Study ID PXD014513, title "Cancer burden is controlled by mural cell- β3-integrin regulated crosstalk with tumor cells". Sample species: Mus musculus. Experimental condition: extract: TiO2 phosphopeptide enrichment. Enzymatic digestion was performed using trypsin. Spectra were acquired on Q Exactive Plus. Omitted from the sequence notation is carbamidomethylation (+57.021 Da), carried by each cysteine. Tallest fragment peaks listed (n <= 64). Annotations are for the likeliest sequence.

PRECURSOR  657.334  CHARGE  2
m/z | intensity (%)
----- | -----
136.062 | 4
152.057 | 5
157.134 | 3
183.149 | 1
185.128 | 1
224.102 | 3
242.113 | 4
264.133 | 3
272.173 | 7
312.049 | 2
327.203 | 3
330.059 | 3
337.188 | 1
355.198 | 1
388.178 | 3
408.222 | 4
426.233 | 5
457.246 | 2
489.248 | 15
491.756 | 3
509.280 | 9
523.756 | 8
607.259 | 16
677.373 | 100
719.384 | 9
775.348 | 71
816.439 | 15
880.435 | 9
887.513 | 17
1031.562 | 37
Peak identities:
ion	m/z
y2	272.173
y5	607.259
y7	775.348
y7^2+	388.178
b2	185.128
b5	426.233
y5-98	509.280
y7-98	677.373
y9-98	887.513
y11-98	1031.562
b5-18	408.222
a2	157.134
SGP-18 internal	224.102
SGP internal	242.113
PAPA internal	337.188
ISGP internal	355.198
Putative peptide: AISGPLPAPAS(ph)PR
Probability: 99%
Elemental formula: C55H93N16O19P
Monoisotopic mass: 1312.6541 Da
From protein: WAS/WASL-interacting protein family member 3 (Wipf3, P0C7L0)
Protein positions: 151-163
Precursor neutral mass: 1312.653 Da
Stretches of unproven order: A1-I2, S3-P5, P7-A8, P9-S11, P12-R13